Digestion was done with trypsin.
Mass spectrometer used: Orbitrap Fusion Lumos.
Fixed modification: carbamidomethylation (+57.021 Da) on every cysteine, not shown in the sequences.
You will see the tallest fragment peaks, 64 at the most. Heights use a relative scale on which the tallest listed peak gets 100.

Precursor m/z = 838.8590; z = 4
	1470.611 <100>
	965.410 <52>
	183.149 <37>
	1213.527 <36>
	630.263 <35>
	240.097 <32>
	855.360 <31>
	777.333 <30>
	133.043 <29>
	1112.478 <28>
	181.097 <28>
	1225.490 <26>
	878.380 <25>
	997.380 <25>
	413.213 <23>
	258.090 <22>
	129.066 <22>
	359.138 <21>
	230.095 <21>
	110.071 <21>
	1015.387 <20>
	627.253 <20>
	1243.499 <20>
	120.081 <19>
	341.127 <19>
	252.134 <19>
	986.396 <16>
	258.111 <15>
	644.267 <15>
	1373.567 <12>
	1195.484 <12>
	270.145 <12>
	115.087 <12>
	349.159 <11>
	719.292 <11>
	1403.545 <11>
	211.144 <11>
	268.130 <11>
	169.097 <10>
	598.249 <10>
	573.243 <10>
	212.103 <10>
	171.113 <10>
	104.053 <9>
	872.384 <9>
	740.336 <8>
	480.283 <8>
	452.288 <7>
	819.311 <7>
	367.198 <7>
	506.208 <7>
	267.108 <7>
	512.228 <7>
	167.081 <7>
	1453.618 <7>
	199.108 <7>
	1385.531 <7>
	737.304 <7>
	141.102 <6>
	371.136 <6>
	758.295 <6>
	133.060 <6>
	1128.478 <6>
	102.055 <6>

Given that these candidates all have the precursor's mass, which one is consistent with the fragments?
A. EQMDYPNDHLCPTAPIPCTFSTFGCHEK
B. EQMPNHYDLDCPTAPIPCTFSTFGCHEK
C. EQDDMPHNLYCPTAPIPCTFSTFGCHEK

B, sequence EQMPNHYDLDCPTAPIPCTFSTFGCHEK.

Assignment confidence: 99%
What each peak is: 413.21 is y3; 573.24 is y4; 630.26 is y5; 777.33 is y6; 878.38 is y7; 965.41 is y8; 1112.48 is y9; 1213.53 is y10; 1373.57 is y11; 1470.61 is y12; 258.11 is b2; 737.30 is b6; 1015.39 is b8; 1128.48 is b9; 1243.50 is b10; 1403.55 is b11; 240.10 is b2-18; 371.14 is b3-18; 719.29 is b6-18; 997.38 is b8-18; 1225.49 is b10-18; 1385.53 is b11-18; 102.06 is a1; 141.10 is int. AP-28; 169.10 is int. AP; 171.11 is int. PT-28; 181.10 is int. PT-18; 183.15 is int. PI-28; 199.11 is int. PT; 211.14 is int. PI; 212.10 is int. PN; 230.10 is int. CP-28; 252.13 is int. PTA-18; 258.09 is int. CP; 267.11 is int. HE; 270.15 is int. PTA; 341.13 is int. CPT-18; 349.16 is int. PNH; 359.14 is int. CPT; 367.20 is int. PTAP; 480.28 is int. PTAPI; 506.21 is int. PCTF; 627.25 is int. PNHYD; 740.34 is int. PNHYDL; 104.05 is imm. M; 110.07 is imm. H; 120.08 is imm. F; 133.04 is imm. C(cam)